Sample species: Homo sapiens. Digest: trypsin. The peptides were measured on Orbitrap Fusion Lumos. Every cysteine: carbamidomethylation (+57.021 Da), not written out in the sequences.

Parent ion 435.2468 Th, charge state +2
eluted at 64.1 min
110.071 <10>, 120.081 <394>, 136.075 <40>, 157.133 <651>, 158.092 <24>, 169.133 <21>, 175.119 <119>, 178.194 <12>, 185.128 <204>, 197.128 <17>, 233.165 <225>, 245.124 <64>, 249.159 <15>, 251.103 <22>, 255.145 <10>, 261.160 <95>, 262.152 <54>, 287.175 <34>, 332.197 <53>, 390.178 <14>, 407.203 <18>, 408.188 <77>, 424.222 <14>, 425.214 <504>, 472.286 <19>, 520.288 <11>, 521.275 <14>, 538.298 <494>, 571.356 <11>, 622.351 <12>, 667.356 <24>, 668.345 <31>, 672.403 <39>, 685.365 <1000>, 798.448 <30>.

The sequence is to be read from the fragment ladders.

Taking the precursor at m/z 435.2468 with its charge of 2+, we get a neutral mass of 868.479 Da.

y series, read from the C-terminus, starting from water plus a proton (19.018):
y1 175.119: +156.101 = R
y2 262.152: +87.033 = S
y3 425.214: +163.062 = Y
y4 538.298: +113.084 = L/I
y5 685.365: +147.067 = F
y6 798.448: +113.083 = L/I
Spacing between the final y ion and MH+: 71.04 = A

b ions read from the N-terminal end; the starting point is a proton (1.007):
b2 185.128: +184.121 = a gap that may be A + L/I (this step gives no order)
b3 332.197: +147.069 = F

The peptide comes out as ALFLYSR, calculated mass 868.481 Da. The ladders do not distinguish L from I.

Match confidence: high, 99%
Fragment matches: 175.119 -> y1 +R; 262.152 -> y2 +S; 425.214 -> y3 +Y; 538.298 -> y4 +L; 685.365 -> y5 +F; 798.448 -> y6 +L; 185.128 -> b2 +AL; 332.197 -> b3 +F; 158.092 -> y1-NH3; 245.124 -> y2-NH3; 407.203 -> y3-H2O; 408.188 -> y3-NH3; 520.288 -> y4-H2O; 521.275 -> y4-NH3; 667.356 -> y5-H2O; 668.345 -> y5-NH3; 157.133 -> a2; 233.165 -> internal LF-CO; 251.103 -> internal YS; 261.160 -> internal LF; 424.222 -> internal FLY; 120.081 -> immonium F; 136.075 -> immonium Y